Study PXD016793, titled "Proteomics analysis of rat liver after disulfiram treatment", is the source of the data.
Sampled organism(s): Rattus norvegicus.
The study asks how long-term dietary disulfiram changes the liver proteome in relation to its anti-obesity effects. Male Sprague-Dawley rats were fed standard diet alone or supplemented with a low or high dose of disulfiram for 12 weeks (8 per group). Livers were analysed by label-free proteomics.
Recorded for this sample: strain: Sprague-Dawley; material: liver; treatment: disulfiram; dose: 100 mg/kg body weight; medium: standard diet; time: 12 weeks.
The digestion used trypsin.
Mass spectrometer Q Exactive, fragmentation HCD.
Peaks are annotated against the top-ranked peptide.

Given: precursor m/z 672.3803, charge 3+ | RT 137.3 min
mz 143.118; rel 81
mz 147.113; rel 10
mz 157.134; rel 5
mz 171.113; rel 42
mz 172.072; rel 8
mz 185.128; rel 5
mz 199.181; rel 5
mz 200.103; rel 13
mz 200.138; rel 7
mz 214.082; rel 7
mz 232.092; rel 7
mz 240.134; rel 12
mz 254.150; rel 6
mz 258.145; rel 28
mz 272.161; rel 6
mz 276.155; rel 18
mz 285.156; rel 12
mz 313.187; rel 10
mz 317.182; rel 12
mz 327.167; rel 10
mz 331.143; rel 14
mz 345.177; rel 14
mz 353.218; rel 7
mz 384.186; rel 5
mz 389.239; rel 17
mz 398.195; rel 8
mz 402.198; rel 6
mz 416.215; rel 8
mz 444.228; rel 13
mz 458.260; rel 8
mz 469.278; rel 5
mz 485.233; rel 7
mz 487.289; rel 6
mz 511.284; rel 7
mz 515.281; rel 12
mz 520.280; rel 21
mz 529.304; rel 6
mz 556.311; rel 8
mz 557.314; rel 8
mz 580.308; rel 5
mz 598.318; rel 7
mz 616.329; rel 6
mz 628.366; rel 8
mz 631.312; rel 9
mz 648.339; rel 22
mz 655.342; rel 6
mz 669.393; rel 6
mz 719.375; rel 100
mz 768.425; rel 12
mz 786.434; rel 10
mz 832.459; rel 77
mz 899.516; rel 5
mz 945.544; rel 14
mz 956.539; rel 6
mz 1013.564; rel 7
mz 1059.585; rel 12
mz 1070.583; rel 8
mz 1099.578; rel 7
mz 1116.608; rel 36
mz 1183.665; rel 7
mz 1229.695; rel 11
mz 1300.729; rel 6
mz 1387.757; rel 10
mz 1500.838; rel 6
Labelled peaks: y1 +K (147.113), y2 +E (276.155), y3 +I (389.239), y4 +M (520.280), y5 +Q (648.339), y6 +A (719.375), y7 +L (832.459), y8 +L (945.544), y9 +N (1059.585), y10 +G (1116.608), y11 +L (1229.695), y12 +A (1300.729), y13 +S (1387.757), y14 +L (1500.838), b2 +AV (171.113), b3 +S (258.145), b4 +S (345.177), b5 +G (402.198), b6 +I (515.281), b7 +L (628.366), b9 +SA (786.434), b10 +L (899.516), b11 +G (956.539), b12 +N (1070.583), b13 +L (1183.665), y5-17 (631.312), y10-17 (1099.578), b3-18 (240.134), b4-18 (327.167), b5-18 (384.186), b9-18 (768.425), a2 (143.118), a4 (317.182), a6 (487.289), internal AL-28 (157.134), internal GN (172.072), internal AL (185.128), internal AQ (200.103), internal SSG-18 (214.082), internal SSG (232.092), internal LSA-18 (254.150), internal LSA (272.161), internal LGN (285.156), internal LAQ (313.187), internal AQM (331.143), internal LAQM (444.228)
Hits: {"AVSSGILSALGNLLAQMIEK": "confident"}
Mods: none; Formula: C88H155N23O28S; Theoretical neutral mass: 2014.1133 Da; Precursor error: +2.9 ppm; Explained intensity: 86%; Precursor neutral mass: 2014.119 Da